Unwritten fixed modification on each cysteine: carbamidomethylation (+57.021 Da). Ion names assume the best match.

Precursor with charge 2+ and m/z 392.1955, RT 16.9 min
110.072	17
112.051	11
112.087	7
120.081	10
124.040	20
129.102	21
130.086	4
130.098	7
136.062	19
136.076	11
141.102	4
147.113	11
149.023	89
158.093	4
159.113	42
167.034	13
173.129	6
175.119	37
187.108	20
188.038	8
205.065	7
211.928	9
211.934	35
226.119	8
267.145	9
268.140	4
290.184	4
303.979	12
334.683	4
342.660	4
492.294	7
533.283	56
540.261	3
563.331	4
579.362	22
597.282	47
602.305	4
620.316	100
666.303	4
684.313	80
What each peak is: {"y1": 175.12, "y4": 540.26, "y5": 597.28, "y6": 684.31, "y6^2": 342.66, "b2": 187.11, "y1-NH3": 158.09, "y5-CH4SO": 533.28, "y6-CH4SO": 620.32, "y6-H2O": 666.30, "b3-H2O": 226.12, "a2": 159.11, "Imm-R-NH3": 112.09, "Imm-F": 120.08}
Match: VSGM[Oxidation]FAR, 95%
Chemical formula: C33H54N10O10S
Calculated mass: 782.3745 Da
Mass error: +2.5 ppm
Bonds covered: 4 of 6
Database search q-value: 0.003
Source protein: Vesicular inhibitory amino acid transporter (Slc32a1, O35633)
Residues: 24-30
Species: Mus musculus
Neutral mass: 782.376 Da

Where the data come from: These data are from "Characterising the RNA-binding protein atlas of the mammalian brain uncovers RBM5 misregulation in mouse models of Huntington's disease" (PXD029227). Derived from Mus musculus. Brain hemispheres were dissociated to single cells, UV254-cross-linked or not, lysed in GndHCl and LysC-digested. Lysates were pre-cleared with empty beads (some samples), pulled down with oligo(dT), RNase-treated and trypsin-digested. Peptides were desalted on SCX/C18 StageTips and run by nanoLC-MS/MS on a Q Exactive HF with HCD DDA top12. Protease: trypsin. Fragmentation by HCD.